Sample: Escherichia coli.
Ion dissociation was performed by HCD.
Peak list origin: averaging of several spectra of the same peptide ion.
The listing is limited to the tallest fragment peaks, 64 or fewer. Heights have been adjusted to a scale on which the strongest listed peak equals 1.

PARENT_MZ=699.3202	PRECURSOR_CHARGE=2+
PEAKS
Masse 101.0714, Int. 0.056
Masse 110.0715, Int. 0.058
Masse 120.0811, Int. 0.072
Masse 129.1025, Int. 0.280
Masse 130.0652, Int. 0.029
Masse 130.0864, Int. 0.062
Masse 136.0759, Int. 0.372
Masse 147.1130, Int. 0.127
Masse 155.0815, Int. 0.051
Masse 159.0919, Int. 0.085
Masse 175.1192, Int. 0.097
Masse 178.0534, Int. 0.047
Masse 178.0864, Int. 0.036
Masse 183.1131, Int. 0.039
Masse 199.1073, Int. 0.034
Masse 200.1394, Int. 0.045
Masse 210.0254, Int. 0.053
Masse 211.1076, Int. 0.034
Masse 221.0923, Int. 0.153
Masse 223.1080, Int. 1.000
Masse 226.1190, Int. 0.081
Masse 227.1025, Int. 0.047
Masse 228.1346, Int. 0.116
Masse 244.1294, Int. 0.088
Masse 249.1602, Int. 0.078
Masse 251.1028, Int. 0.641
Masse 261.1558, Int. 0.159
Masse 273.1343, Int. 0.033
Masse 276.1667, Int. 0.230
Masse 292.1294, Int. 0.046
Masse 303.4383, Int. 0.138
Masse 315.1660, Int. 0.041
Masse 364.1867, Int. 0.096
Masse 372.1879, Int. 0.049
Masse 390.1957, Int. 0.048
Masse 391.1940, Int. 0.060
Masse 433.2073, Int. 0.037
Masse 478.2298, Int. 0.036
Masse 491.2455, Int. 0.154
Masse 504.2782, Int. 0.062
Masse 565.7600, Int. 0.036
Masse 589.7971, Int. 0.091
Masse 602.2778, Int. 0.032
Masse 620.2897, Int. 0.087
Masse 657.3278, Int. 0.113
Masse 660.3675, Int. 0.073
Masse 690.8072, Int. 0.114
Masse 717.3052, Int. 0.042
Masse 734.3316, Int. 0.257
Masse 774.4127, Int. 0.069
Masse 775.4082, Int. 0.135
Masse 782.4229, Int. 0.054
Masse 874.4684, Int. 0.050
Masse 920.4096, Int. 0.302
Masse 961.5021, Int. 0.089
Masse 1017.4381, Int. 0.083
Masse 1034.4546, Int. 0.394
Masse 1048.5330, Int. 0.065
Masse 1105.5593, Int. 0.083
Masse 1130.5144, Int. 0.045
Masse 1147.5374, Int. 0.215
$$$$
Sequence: SYLNWNETENK (secure)
Matched intensity: 67%
Bond coverage: 9 of 10
Order not fixed by the main ion series: S1-Y2
Interpreted peaks: {"y1": 147.1130, "y2": 261.1558, "y3": 390.1957, "y4": 491.2455, "y5": 620.2897, "y6": 734.3316, "y7": 920.4096, "y8": 1034.4546, "y9": 1147.5374, "b2": 251.1028, "b3": 364.1867, "b4": 478.2298, "y1-18": 129.1025, "y1-17": 130.0864, "y2-17": 244.1294, "y3-18": 372.1879, "y5-18": 602.2778, "y6-17": 717.3052, "y9-17": 1130.5144, "y9-17^2+": 565.7600, "a2": 223.1080, "precursor-17^2+": 690.8072, "internal LN-28": 200.1394, "internal LN": 228.1346, "internal YLN": 391.1940, "imm(Y)": 136.0759, "imm(W)": 159.0919}